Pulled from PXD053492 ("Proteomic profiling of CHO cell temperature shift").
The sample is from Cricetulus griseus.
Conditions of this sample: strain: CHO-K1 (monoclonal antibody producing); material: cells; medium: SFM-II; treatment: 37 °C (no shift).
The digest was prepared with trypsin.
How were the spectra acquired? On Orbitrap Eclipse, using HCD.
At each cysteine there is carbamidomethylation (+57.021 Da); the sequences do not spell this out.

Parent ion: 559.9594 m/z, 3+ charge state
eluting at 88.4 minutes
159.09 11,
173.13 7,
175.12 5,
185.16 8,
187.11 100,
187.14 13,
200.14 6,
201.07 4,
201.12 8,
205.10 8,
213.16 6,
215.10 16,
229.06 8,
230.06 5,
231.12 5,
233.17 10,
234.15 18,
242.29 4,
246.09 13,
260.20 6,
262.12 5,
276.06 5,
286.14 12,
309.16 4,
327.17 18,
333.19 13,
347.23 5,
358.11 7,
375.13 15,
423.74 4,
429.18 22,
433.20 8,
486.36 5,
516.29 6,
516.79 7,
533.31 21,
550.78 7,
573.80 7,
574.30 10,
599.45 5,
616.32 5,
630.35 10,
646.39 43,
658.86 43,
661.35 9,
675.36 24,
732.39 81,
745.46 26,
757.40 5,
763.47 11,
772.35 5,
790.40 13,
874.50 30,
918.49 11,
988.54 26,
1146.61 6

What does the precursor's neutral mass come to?
That works out to 1676.856 Da: (m/z − 1.00728) × 3.

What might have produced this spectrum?
DVFGLDLKENEALSK (99%)

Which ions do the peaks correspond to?
234.15 → y2
347.23 → y3
661.35 → y6
790.40 → y7
918.49 → y8
516.29 → y9(2+)
1146.61 → y10
573.80 → y10(2+)
630.35 → y11(2+)
658.86 → y12(2+)
732.39 → y13(2+)
215.10 → b2
201.12 → y4-NH3(2+)
187.11 → a2
205.10 → int FG
286.14 → int GLD
516.79 → y9(2+) iso1
Likely also present: MNEVISLWK (2+), giving b2 246.09, y2 333.19, b3 375.13, y4 533.31, y5 646.39, y6 745.46, y7 874.50, y8 988.54